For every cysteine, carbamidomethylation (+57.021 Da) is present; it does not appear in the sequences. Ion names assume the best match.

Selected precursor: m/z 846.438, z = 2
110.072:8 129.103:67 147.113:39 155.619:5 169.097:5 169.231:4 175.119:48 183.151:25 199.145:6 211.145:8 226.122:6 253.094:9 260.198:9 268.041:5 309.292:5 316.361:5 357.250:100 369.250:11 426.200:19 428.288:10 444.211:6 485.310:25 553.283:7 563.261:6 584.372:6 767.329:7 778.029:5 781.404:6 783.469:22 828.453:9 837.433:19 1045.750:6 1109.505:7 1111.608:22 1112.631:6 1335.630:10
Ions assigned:
147.113 y1 +K
260.198 y2 +L
357.250 y3 +P
428.288 y4 +A
485.310 y5 +G
584.372 y6 +V
1111.608 y12
444.211 b4
767.329 b7 +HGE
1335.630 b14
129.103 y1-18
426.200 b4-18
563.261 b5-18
837.433 p-18^2
169.097 int AP
183.151 int PL-28
211.145 int PL
253.094 int DH
110.072 imm. H
Proposed sequence: EAKDHGEGGNIVGAPLK
Posterior probability: 0.99
Not ruled out: none in contention
Theoretical neutral mass: 1690.8638 Da | Intensity explained: 71% | Source protein: Orotate phosphoribosyltransferase (ura-5, Q7RVF7) | Protein positions: 111-127 | Taxon: Neurospora crassa | Residues the ladder does not order: E1-D4, G6-E7, G8-I11

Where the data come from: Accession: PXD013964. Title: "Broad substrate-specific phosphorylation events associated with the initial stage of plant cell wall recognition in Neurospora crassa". Sample species: Neurospora crassa. The sample: strain: FGSC 2489; genotype: wild type; medium: Vogel's salts, pre-grown on 2% sucrose; treatment: D-galacturonic acid + L-rhamnose; dose: 1 mM each; time: 2 minute. Protein cleavage by trypsin. Analysis was carried out on Q Exactive.